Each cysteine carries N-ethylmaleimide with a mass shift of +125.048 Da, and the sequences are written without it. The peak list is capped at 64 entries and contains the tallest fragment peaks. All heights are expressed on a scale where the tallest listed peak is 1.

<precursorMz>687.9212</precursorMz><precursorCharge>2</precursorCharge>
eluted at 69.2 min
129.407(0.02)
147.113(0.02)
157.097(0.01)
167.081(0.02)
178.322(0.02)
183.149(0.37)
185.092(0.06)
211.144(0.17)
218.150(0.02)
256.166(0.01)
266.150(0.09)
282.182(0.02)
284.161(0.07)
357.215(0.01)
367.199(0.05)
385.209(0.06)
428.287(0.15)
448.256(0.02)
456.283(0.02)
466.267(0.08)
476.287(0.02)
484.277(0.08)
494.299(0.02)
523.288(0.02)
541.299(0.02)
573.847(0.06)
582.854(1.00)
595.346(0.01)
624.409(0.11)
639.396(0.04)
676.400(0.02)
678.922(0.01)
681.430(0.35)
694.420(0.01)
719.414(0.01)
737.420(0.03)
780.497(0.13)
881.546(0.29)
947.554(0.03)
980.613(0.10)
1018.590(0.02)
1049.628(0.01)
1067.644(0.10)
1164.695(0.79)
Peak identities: 147.113 (y1), 218.150 (y2), 428.287 (y4), 624.409 (y6), 681.430 (y7), 780.497 (y8), 881.546 (y9), 980.613 (y10), 1067.644 (y11), 1164.695 (y12), 582.854 (y12++), 639.396 (y13++), 211.144 (b2), 494.299 (b5), 595.346 (b6), 694.420 (b7), 947.554 (b10), 1049.628 (y11-H2O), 573.847 (y12-H2O++), 476.287 (b5-H2O), 676.400 (b7-H2O), 183.149 (a2), 678.922 (prec-H2O++), 157.097 (internal VG), 167.081 (internal PS-H2O), 185.092 (internal PS), 266.150 (internal PSV-H2O), 282.182 (internal PLA), 284.161 (internal PSV), 357.215 (internal VTVG), 385.209 (internal PSVT), 484.277 (internal PSVTV), 541.299 (internal PSVTVG)
Best candidate: PIPSVTVGPVPLAK - 99%
Chemical formula: C65H111N15O17
Error: -0.3 ppm
Intensity explained: 93%
Bond coverage: 11 of 13
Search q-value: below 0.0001
Protein match: Myosin 5 (FGENESH: predicted gene_17.57, A0A0K3CQS6)
Position in protein: 1727-1740
Species: Rhodotorula toruloides
Precursor neutral mass: 1373.828 Da
Termini: one end was not made by the enzyme
Order not fixed by the main ion series: P9-V10, P11-L12

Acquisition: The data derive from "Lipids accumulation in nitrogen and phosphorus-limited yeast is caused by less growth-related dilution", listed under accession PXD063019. The study's record names Yarrowia lipolytica and Rhodotorula toruloides. Recorded for this sample: strain: IFO0880; material: cells; method: label-free data-dependent acquisition, Orbitrap Fusion Lumos. Proteins were proteolysed with trypsin. Fragmentation = HCD.